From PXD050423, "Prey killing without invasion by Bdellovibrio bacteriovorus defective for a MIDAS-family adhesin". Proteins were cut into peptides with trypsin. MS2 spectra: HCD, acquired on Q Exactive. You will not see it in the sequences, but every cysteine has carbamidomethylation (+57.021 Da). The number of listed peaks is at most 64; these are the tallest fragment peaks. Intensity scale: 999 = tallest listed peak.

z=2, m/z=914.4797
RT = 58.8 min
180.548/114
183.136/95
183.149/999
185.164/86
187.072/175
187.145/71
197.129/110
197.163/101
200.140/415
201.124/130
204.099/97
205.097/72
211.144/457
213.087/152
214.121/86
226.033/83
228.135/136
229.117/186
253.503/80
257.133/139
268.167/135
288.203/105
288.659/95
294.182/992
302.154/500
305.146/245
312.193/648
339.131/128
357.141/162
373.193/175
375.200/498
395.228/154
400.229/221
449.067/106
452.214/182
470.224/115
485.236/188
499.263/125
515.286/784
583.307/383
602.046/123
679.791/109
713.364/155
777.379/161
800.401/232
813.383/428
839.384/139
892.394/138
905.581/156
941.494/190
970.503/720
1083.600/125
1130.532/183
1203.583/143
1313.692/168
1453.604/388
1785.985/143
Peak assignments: 204.099 -> y2 +AN, 305.146 -> y3 +T, 515.286 -> y5 +PI, 302.154 -> b3 +GLM, 373.193 -> b4 +A, 713.364 -> b7 +KPD, 970.503 -> b10 +GSI, 1083.600 -> b11 +I, 1313.692 -> b13 +ET, 187.072 -> y2-NH3, 400.229 -> y4-H2O, 294.182 -> int TPI-H2O, 312.193 -> int TPI, 357.141 -> int PDGS, 470.224 -> int PDGSI
Interpretation: GLMAKPDGSIIETPITAN
ID confidence: 90%
PTMs: none | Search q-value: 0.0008 | Neutral mass: 1826.945 Da | Residues the ladder does not order: G1-M3, K5-D7, G8-I10, E12-T13, P14-I15, A17-N18